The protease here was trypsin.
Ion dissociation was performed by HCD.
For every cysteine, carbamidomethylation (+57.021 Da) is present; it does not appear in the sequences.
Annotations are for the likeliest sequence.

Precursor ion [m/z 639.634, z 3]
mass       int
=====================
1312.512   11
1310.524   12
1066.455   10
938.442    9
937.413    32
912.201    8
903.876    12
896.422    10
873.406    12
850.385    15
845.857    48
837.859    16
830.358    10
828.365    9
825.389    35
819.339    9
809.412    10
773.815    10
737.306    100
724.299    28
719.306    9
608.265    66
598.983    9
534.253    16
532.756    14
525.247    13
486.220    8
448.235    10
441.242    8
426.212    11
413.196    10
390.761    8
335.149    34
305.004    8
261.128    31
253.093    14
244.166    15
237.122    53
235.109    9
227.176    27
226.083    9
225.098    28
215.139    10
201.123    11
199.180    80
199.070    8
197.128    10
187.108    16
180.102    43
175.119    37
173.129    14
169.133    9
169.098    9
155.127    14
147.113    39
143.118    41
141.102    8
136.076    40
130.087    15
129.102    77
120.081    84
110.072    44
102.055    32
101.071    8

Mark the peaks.
175.119: y1
335.149: y2
448.235: y3
608.265: y4
737.306: y5
850.385: y6
937.413: y7
1066.455: y8
1310.524: y10
724.299: y11^2
845.857: y13^2
227.176: b2
426.212: b7^2
534.253: b9^2
719.306: y5-H2O
169.133: b3-H2O^2
525.247: b9-H2O^2
199.180: a2
173.129: internal SL-CO
201.123: internal SL
225.098: internal N(deam)H-CO
253.093: internal N(deam)H
102.055: imm E
110.072: imm H

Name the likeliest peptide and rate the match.
LLKN(deam)HDEESLECLCR
Certainty: very high, 99%

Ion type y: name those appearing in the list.
y1, y2, y3, y4, y5, y6, y7, y8, y10, y11 and y13.

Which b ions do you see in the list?
b2, b7 and b9.

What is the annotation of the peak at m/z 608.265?
At m/z 608.265: y4, corresponding to the last 4 residues (CLCR), charge 1+.

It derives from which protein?
Eukaryotic translation initiation factor 4 gamma 3 (EIF4G3, O43432), residues 917 to 931; it is shared, with other genes numbering 1.